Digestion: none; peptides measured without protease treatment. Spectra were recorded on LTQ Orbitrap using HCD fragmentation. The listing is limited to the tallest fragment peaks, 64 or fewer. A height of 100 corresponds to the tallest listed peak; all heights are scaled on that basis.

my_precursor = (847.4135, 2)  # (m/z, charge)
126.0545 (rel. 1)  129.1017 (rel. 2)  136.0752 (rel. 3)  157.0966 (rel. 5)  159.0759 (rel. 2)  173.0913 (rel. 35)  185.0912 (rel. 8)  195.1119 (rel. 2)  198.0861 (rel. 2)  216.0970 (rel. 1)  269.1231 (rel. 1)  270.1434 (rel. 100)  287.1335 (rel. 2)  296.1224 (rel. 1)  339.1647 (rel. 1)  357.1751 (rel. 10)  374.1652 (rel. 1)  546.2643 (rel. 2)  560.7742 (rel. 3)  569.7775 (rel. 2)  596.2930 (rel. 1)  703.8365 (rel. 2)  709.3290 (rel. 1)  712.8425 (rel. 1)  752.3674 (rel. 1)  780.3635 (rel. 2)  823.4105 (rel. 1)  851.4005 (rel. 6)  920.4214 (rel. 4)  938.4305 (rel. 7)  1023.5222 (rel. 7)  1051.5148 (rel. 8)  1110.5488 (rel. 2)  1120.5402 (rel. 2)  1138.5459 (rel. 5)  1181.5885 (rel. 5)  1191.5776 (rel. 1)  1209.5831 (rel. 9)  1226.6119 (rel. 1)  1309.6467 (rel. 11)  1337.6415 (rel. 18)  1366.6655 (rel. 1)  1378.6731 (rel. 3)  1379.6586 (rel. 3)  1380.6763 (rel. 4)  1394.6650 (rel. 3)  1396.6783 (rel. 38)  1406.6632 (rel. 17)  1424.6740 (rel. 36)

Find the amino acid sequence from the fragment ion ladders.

The 2+ precursor ion, m/z 847.4135, has neutral mass 1692.812 Da.

Here is the y series, read from the C-terminus and starting from water plus a proton (19.018):
y2 173.0913: +154.0735 = perhaps G + P (order unknown)
y3 270.1434: +97.0521 = P
y4 357.1751: +87.0317 = S
The last y ion falls 1336.64 short of MH+, which corresponds to a gap, left open

We read the b series from the N-terminus, starting from a proton (1.007):
b? 546.2643: +545.2570 = a gap, left open
b? 709.3290: +163.0647 = Y
b? 780.3635: +71.0345 = A
b? 851.4005: +71.0370 = A
b? 938.4305: +87.0300 = S
b? 1051.5148: +113.0843 = L/I
b? 1138.5459: +87.0311 = S
b? 1209.5831: +71.0372 = A
b? 1337.6415: +128.0584 = Q
b? 1424.6740: +87.0325 = S
Subtracting water and the last b ion from MH+: 251.14 = a gap, left open

Reading, N- to C-terminus: <545.2570>YAASLSAQSP<154.0735> (unresolved stretches are given as masses). L stands for leucine or isoleucine, which have the same mass.

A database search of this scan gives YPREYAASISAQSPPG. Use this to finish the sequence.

YPRE accounts for the 545.2570 gap (calc. 545.260).
PG accounts for the 154.0735 gap (calc. 154.074).
Total: 1692.811 Da calculated, 1692.812 Da from the precursor.

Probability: 99%
Fragment ions:
136.0752	Y immonium
157.0966	internal-SP-CO
159.0759	internal-AS
173.0913	y2
185.0912	internal-SP
195.1119	internal-PP
198.0861	internal-QS-H2O
216.0970	internal-QS
269.1231	internal-SAQ-H2O
270.1434	y3
287.1335	internal-SAQ
339.1647	y4-H2O
357.1751	y4
374.1652	internal-SAQS
546.2643	b4
560.7742	b10-H2O++
569.7775	b10++
596.2930	b11-H2O++
703.8365	b13-H2O++
709.3290	b5
712.8425	b13++
752.3674	b14-H2O++
780.3635	b6
823.4105	a7
851.4005	b7
920.4214	b8-H2O
938.4305	b8
1023.5222	a9
1051.5148	b9
1110.5488	a10
1120.5402	b10-H2O
1138.5459	b10
1181.5885	a11
1191.5776	b11-H2O
1209.5831	b11
1309.6467	a12
1337.6415	b12
1396.6783	a13
1406.6632	b13-H2O
1424.6740	b13